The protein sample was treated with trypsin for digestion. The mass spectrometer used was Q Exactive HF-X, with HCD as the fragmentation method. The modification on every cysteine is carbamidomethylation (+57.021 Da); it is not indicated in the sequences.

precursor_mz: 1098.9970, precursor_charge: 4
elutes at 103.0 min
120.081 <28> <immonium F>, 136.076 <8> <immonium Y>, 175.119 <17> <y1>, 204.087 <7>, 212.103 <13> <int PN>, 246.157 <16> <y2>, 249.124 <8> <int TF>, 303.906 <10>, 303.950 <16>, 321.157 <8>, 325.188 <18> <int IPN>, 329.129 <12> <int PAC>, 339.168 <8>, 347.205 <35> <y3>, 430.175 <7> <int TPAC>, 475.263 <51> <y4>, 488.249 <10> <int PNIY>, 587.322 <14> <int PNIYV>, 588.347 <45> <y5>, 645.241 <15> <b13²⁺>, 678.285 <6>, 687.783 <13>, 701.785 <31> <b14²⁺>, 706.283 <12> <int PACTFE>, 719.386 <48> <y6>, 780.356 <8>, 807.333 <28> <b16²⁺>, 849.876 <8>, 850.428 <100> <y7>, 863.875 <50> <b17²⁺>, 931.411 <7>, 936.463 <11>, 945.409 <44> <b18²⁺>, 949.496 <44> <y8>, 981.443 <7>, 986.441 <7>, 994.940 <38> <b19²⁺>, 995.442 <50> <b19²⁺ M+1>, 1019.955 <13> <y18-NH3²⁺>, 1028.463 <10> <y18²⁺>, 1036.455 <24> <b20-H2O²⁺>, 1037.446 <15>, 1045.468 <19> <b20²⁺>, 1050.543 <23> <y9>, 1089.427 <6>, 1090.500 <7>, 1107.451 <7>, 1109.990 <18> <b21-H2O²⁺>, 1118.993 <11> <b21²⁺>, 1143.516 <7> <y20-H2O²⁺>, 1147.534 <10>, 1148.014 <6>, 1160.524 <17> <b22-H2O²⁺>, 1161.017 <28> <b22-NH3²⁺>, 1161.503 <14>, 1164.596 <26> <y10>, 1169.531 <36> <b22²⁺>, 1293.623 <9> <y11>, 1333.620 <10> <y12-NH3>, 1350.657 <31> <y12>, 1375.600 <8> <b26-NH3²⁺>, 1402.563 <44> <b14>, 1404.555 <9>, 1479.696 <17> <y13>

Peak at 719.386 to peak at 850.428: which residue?
Observed 131.042, residue mass 131.040, matched to methionine (M).

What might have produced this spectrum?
{"MACGGHGYSHSSGIPNIYVTFTPACTFEGENTVMMLQTAR": "confident"}

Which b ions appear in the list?
b13, b14, b16, b17, b18, b19, b20, b21 and b22.

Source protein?
Peroxisomal acyl-coenzyme A oxidase 1 (Acox1, Q9R0H0), residues 394 to 433; the same sequence is also encoded elsewhere (other genes: 2).

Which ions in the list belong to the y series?
y1, y2, y3, y4, y5, y6, y7, y8, y9, y10, y11, y12, y13 and y18.